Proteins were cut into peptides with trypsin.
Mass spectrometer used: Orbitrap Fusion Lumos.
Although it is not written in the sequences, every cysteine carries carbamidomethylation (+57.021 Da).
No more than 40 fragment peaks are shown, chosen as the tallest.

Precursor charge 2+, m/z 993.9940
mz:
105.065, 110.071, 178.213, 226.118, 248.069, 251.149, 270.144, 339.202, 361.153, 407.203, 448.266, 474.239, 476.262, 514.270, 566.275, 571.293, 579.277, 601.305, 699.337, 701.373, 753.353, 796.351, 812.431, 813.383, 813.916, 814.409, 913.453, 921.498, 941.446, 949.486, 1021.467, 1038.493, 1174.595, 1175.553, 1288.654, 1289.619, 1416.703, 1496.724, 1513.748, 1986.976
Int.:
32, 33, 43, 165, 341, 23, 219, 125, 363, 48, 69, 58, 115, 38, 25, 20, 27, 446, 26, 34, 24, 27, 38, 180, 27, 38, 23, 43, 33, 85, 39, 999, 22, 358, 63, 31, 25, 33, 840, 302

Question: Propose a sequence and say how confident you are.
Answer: SCLLPQLHPQPDSGPQGR
Certainty: very high

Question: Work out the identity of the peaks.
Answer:
y5: 514.27
y6: 601.31
y8: 813.38
y9: 941.45
y10: 1038.49
y11: 1175.55
y12: 1288.65
y13: 1416.70
y14: 1513.75
y15++: 813.92
b2: 248.07
b3: 361.15
b4: 474.24
b5: 571.29
b6: 699.34
b7: 812.43
b8: 949.49
b10: 1174.60
b15++: 814.41
y8-NH3: 796.35
y10-NH3: 1021.47
y11-H2O++: 579.28
y14-NH3: 1496.72
a8: 921.50
parent: 1986.98
internal PQ: 226.12
internal LH: 251.15
internal LPQ: 339.20
internal PQLH: 476.26
internal PQLHPQ: 701.37
imm(H): 110.07

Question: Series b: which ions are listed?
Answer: b2, b3, b4, b5, b6, b7, b8, b10 and b15.

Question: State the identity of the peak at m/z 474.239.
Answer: m/z 474.239 corresponds to b4, i.e. the first 4 residues (SCLL), charge 1+.

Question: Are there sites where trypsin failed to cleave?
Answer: None.